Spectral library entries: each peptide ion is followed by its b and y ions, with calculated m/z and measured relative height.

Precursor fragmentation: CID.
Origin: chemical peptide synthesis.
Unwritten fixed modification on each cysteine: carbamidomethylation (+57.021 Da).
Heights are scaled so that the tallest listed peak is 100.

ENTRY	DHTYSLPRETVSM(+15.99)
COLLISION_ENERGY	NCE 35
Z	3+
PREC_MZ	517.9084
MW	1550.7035
m=166.0532 h=12 "y1"
m=253.0853 h=33 "y2"
m=253.0931 h=33 "b2"
m=259.1057 h=1 "b4²⁺"
m=352.1537 h=4 "y3"
m=354.1408 h=1 "b3"
m=359.1638 h=2 "b6²⁺"
m=418.2025 h=11 "y7²⁺"
m=453.2014 h=4 "y4"
m=550.2620 h=7 "b9²⁺"
m=582.2440 h=7 "y5"
m=599.7922 h=1 "y10²⁺"
m=600.7858 h=11 "b10²⁺"
m=604.2361 h=4 "b5"
m=650.3161 h=77 "y11²⁺"
m=650.3200 h=77 "b11²⁺"
m=693.8361 h=100 "b12²⁺"
m=717.3203 h=6 "b6"
m=738.3451 h=2 "y6"
m=814.3730 h=1 "b7"
m=835.3978 h=5 "y7"
m=948.4819 h=1 "y8"
m=1035.5139 h=1 "y9"
m=1099.5167 h=1 "b9"

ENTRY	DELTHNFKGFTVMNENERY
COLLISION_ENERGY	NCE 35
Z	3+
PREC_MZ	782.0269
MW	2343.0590
m=234.1161 h=1 "y3²⁺"
m=245.0768 h=10 "b2"
m=291.1375 h=1 "y4²⁺"
m=338.1823 h=8 "y2"
m=358.1609 h=5 "b3"
m=412.6803 h=1 "y6²⁺"
m=429.1931 h=2 "b7²⁺"
m=459.2086 h=7 "b4"
m=467.2249 h=5 "y3"
m=478.2005 h=4 "y7²⁺"
m=493.2405 h=5 "b8²⁺"
m=521.7513 h=4 "b9²⁺"
m=527.7347 h=2 "y8²⁺"
m=578.2586 h=7 "y9²⁺"
m=581.2678 h=41 "y4"
m=595.2855 h=13 "b10²⁺"
m=596.2675 h=11 "b5"
m=645.8093 h=9 "b11²⁺"
m=651.7928 h=3 "y10²⁺"
m=680.3035 h=6 "y11²⁺"
m=695.3435 h=35 "b12²⁺"
m=710.3104 h=50 "y5"
m=744.3510 h=22 "y12²⁺"
m=760.8638 h=20 "b13²⁺"
m=817.8852 h=25 "y13²⁺"
m=824.3533 h=81 "y6"
m=857.3788 h=27 "b7"
m=874.9067 h=32 "y14²⁺"
m=882.4065 h=12 "b15²⁺"
m=939.4280 h=9 "b16²⁺"
m=943.4362 h=66 "y15²⁺"
m=955.3938 h=100 "y7"
m=985.4738 h=22 "b8"
m=993.9600 h=56 "y16²⁺"
m=1003.9493 h=7 "b17²⁺"
m=1042.4952 h=7 "b9"
m=1050.5020 h=17 "y17²⁺"
m=1054.4623 h=33 "y8"
m=1081.9999 h=7 "b18²⁺"
m=1155.5099 h=23 "y9"
m=1189.5636 h=6 "b10"
m=1290.6113 h=2 "b11"
m=1302.5784 h=3 "y10"
m=1359.5997 h=9 "y11"
m=1389.6797 h=3 "b12"
m=1487.6947 h=1 "y12"
m=1520.7202 h=1 "b13"
m=1634.7632 h=1 "y13"
m=1748.8060 h=1 "y14"

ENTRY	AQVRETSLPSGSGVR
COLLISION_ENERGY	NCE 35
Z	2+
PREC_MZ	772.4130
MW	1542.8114
m=274.1874 h=1 "y2"
m=299.1714 h=4 "b3"
m=330.1772 h=1 "y7²⁺"
m=331.2088 h=3 "y3"
m=386.7010 h=4 "b7²⁺"
m=418.2408 h=3 "y4"
m=430.2352 h=1 "y9²⁺"
m=443.2431 h=1 "b8²⁺"
m=455.2725 h=19 "b4"
m=475.2623 h=6 "y5"
m=480.7591 h=2 "y10²⁺"
m=491.7694 h=1 "b9²⁺"
m=535.2855 h=1 "b10²⁺"
m=545.2804 h=2 "y11²⁺"
m=562.2944 h=8 "y6"
m=584.3151 h=12 "b5"
m=607.3122 h=6 "b12²⁺"
m=623.3309 h=11 "y12²⁺"
m=659.3471 h=100 "y7"
m=672.8651 h=17 "y13²⁺"
m=685.3572 h=9 "b14²⁺"
m=685.3628 h=9 "b6"
m=859.4632 h=27 "y9"
m=885.4789 h=68 "b8"
m=960.5109 h=49 "y10"
m=982.5316 h=2 "b9"
m=1069.5636 h=9 "b10"
m=1089.5535 h=45 "y11"
m=1126.5851 h=6 "b11"
m=1213.6172 h=8 "b12"
m=1245.6545 h=1 "y12"
m=1270.6385 h=11 "b13"
m=1344.7230 h=1 "y13"
m=1369.7070 h=20 "b14"

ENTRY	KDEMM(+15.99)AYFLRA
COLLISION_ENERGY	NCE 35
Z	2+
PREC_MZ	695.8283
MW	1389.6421
m=244.1292 h=15 "b2"
m=246.1561 h=11 "y2"
m=326.1275 h=1 "b5²⁺"
m=335.1896 h=1 "y5²⁺"
m=359.2401 h=14 "y3"
m=373.1718 h=13 "b3"
m=443.1777 h=1 "b7²⁺"
m=444.2258 h=1 "y7²⁺"
m=504.2122 h=8 "b4"
m=506.3085 h=68 "y4"
m=509.7461 h=2 "y8²⁺"
m=516.7119 h=1 "b8²⁺"
m=573.2539 h=2 "b9²⁺"
m=574.2674 h=1 "y9²⁺"
m=631.7808 h=3 "y10²⁺"
m=651.2477 h=97 "b5"
m=651.3045 h=97 "b10²⁺"
m=669.3719 h=83 "y5"
m=722.2848 h=14 "b6"
m=740.4090 h=89 "y6"
m=885.3481 h=28 "b7"
m=887.4444 h=25 "y7"
m=1018.4849 h=45 "y8"
m=1032.4165 h=13 "b8"
m=1145.5006 h=14 "b9"
m=1147.5275 h=52 "y9"
m=1262.5544 h=100 "y10"
m=1301.6017 h=1 "b10"

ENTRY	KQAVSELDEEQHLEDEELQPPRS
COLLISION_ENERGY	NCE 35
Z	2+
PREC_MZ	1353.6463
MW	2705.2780
m=427.2664 h=1 "b4"
m=456.2565 h=65 "y4"
m=514.2984 h=2 "b5"
m=584.3151 h=16 "y5"
m=629.3015 h=1 "b11²⁺"
m=643.3409 h=5 "b6"
m=697.3992 h=23 "y6"
m=725.3521 h=1 "y12²⁺"
m=754.3730 h=1 "b13²⁺"
m=756.4250 h=7 "b7"
m=789.3813 h=1 "y13²⁺"
m=826.4418 h=21 "y7"
m=871.4520 h=34 "b8"
m=876.4078 h=1 "b15²⁺"
m=918.4240 h=1 "y15²⁺"
m=955.4843 h=100 "y8"
m=1000.4946 h=9 "b9"
m=1005.4504 h=1 "b17²⁺"
m=1032.4795 h=3 "y17²⁺"
m=1061.9924 h=2 "b18²⁺"
m=1070.5112 h=52 "y9"
m=1126.0217 h=1 "b19²⁺"
m=1129.5371 h=19 "b10"
m=1140.5167 h=6 "y19²⁺"
m=1174.5481 h=1 "b20²⁺"
m=1190.0510 h=8 "y20²⁺"
m=1199.5538 h=43 "y10"
m=1225.5696 h=25 "y21²⁺"
m=1257.5957 h=21 "b11"
m=1289.5988 h=20 "y22²⁺"
m=1301.1250 h=37 "b22²⁺"
m=1312.6379 h=44 "y11"

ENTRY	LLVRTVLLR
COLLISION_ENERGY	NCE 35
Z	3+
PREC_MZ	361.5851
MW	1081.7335
m=175.1190 h=1 "y1"
m=201.1472 h=1 "y3²⁺"
m=227.1754 h=12 "b2"
m=241.6761 h=1 "b4²⁺"
m=250.6814 h=1 "y4²⁺"
m=288.2030 h=2 "y2"
m=292.2000 h=1 "b5²⁺"
m=301.2052 h=1 "y5²⁺"
m=326.2438 h=1 "b3"
m=341.7342 h=4 "b6²⁺"
m=379.2558 h=3 "y6²⁺"
m=398.2762 h=1 "b7²⁺"
m=401.2871 h=8 "y3"
m=428.7900 h=100 "y7²⁺"
m=454.8182 h=1 "b8²⁺"
m=482.3449 h=1 "b4"
m=485.3320 h=14 "y8²⁺"
m=500.3555 h=1 "y4"
m=583.3926 h=1 "b5"
m=601.4032 h=1 "y5"
m=682.4610 h=1 "b6"
m=757.5043 h=1 "y6"
m=795.5451 h=1 "b7"